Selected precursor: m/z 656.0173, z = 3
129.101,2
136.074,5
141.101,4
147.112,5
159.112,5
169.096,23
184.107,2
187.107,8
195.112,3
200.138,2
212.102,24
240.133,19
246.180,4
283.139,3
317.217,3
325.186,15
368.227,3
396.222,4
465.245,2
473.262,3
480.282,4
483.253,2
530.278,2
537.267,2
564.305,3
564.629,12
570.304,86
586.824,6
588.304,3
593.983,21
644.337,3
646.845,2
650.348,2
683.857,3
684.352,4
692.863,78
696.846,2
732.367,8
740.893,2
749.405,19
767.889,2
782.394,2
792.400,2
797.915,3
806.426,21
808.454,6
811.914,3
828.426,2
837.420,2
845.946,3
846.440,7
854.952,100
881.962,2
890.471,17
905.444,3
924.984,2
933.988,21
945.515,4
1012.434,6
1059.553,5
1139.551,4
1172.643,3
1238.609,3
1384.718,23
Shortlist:
1) VSAPNLPDLNHSQIYAVK (0.99)
Explained intensity: 89%
Backbone bonds with an ion: 15 of 17
Interpreted peaks:
854.952 y15^2+
570.304 y15^3+
692.863 y12^2+
212.102 int(PN)
169.096 b2-18
1384.718 y12
593.983 y16^3+
806.426 y14^2+
933.988 y17^2+
240.133 b3-18
749.405 y13^2+
890.471 y16^2+
325.186 int(PNL)
187.107 b2
846.440 y15-17^2+
586.824 y10^2+
808.454 y7
147.112 y1
159.112 y3^2+
1059.553 y9
136.074 Imm-Y
684.352 y12-17^2+
396.222 y7-17^2+
945.515 y8
246.180 y2
480.282 y4
564.305 b6-18
644.337 y11^2+
683.857 y12-18^2+
473.262 y8^2+
797.915 y14-17^2+
283.139 int(APN)
845.946 y15-18^2+
1172.643 y10
317.217 y3
924.984 y17-18^2+
537.267 int(PNLPD)
129.101 y1-18
650.348 prec-17^3+
881.962 y16-17^2+
184.107 int(PN-28)
740.893 y13-17^2+
530.278 y9^2+

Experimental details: Organisms in this study: Yarrowia lipolytica and Rhodotorula toruloides. The sample: strain: IFO0880; material: cells; method: label-free data-dependent acquisition, Orbitrap Fusion Lumos. Digestion was done with trypsin. Spectra were acquired by HCD fragmentation.